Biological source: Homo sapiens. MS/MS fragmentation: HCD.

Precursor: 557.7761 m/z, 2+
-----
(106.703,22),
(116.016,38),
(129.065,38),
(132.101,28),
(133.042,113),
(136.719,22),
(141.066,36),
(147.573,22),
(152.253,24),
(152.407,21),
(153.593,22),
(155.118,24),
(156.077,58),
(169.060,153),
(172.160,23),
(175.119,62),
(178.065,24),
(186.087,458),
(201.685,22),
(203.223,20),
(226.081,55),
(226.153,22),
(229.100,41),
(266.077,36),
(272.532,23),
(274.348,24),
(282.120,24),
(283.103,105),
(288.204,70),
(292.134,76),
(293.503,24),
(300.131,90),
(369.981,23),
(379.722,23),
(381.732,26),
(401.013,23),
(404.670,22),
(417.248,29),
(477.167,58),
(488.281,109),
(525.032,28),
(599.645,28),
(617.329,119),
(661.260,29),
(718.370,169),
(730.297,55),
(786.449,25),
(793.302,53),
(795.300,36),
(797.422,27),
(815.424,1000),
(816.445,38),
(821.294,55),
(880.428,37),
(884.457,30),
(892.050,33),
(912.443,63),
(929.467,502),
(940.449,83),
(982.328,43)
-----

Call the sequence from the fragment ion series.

The precursor m/z of 557.7761 at charge 2+ translates to a neutral mass of 1113.538 Da.

Starting from water plus a proton (19.018), the y series reads from the C-terminus:
y1 175.119: +156.101 = R
y2 288.204: +113.085 = L/I
y3 417.248: +129.044 = E
y4 488.281: +71.033 = A
y5 617.329: +129.048 = E
y6 718.370: +101.041 = T
y7 815.424: +97.054 = P
y8 929.467: +114.043 = N
Delta (MH+ - last y): 185.08 = possibly A + N, or G + Q (order not shown)

For the b series, read from the N-terminus and start from a proton (1.007):
b2 186.087: +185.080 = possibly A + N, or G + Q (order not shown)
b3 300.131: +114.044 = N
b 940.449: +640.318 = an unresolved gap
Difference between MH+ less water and the last b ion: 156.09 = R

Together the steps give {185.080}NPTEAELR, with each open stretch written as its mass. L stands for leucine or isoleucine, which have the same mass.

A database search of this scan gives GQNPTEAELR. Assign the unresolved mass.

GQ weighs 185.080, for the gap of 185.080.
Peptide mass: 1113.541 Da (calculated).

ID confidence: 99%
Labelled peaks:
169.060  b2-NH3
175.119  y1
186.087  b2
282.120  b3-H2O
283.103  b3-NH3
288.204  y2
300.131  b3
417.248  y3
488.281  y4
617.329  y5
718.370  y6
797.422  y7-H2O
815.424  y7
912.443  y8-NH3
929.467  y8
940.449  b9